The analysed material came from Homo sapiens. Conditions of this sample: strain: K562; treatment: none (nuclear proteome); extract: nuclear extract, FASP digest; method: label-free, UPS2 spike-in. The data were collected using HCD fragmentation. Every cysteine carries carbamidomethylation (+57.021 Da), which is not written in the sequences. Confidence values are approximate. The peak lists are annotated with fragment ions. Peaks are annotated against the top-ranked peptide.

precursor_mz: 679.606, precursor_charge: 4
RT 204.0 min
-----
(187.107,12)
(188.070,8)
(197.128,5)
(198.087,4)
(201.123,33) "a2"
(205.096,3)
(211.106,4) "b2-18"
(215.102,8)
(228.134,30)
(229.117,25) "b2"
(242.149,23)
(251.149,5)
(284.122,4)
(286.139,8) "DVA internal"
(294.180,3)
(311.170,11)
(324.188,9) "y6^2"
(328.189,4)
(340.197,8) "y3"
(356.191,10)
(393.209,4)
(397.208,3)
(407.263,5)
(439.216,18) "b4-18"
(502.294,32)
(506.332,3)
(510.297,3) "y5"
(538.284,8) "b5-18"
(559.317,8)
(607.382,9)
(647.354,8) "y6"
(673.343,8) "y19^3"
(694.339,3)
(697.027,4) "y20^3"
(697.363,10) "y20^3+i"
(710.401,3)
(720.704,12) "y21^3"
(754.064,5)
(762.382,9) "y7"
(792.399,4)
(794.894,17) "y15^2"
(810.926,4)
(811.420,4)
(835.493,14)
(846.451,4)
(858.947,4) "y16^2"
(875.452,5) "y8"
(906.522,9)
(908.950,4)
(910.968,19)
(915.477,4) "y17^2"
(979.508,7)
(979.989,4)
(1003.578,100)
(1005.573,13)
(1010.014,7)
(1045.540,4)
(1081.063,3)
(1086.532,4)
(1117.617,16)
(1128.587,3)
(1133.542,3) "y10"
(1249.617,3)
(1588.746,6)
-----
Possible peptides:
- EVLDVAAGMIKPGVTTEEIDHAVHLA (0.90)
PTMs: none; Molecular formula: C119H195N31O39S; Protein's organism: Homo sapiens; Neutral mass: 2714.395 Da; Order not shown by the fragments: E1-V2, L3-V5, G8-M9, P12-T16, A22-V23, H24-A26
Likely interfering peptide: GALNPADITVLFK (2+), giving 242.149 [b3] | 294.180 [y2] | 356.191 [b4] | 407.263 [y3] | 506.332 [y4] | 906.522 [y8] | 1003.578 [y9] | 1117.617 [y10]